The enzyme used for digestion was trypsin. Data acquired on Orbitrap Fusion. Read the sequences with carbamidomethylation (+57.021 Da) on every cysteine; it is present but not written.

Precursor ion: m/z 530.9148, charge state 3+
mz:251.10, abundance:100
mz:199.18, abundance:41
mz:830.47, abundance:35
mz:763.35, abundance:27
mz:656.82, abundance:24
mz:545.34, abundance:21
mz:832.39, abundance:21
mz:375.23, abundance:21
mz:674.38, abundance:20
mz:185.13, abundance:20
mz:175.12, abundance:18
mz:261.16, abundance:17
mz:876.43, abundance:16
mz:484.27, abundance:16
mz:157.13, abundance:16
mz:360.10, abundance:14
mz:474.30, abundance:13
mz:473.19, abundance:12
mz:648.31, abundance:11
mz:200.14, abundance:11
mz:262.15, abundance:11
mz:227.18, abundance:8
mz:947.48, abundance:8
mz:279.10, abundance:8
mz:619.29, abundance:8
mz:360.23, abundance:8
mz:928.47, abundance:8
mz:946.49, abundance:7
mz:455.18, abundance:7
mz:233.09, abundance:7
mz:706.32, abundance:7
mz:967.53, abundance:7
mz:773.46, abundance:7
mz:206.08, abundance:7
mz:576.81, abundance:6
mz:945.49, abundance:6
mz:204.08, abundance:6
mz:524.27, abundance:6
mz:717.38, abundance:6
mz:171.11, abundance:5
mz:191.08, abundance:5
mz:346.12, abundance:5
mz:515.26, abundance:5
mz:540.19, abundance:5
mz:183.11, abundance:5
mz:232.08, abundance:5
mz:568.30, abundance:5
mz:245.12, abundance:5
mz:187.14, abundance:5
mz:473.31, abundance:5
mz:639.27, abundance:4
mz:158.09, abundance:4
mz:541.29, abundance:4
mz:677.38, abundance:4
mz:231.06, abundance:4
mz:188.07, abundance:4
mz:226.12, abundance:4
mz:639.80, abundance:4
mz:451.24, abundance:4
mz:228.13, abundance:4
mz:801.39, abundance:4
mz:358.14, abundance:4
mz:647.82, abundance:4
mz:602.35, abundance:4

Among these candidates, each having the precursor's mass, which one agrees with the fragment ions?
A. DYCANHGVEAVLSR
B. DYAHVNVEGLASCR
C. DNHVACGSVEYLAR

Final answer: A, DYCANHGVEAVLSR. Compare the matched b and y ions: 13 for A, 3 for B and 1 for C.

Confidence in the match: almost certain, 99%
Peak assignments:
158.09  y1-NH3
171.11  internal-AV
175.12  y1
204.08  internal-CA-CO
232.08  internal-CA
245.12  y2-NH3
251.10  a2
262.15  y2
279.10  b2
346.12  internal-CAN
375.23  y3
474.30  y4
484.27  y9++
541.29  y10++
545.34  y5
568.30  y11-NH3++
576.81  y11++
647.82  y12-H2O++
648.31  y12-NH3++
656.82  y12++
674.38  y6
830.47  y8
967.53  y9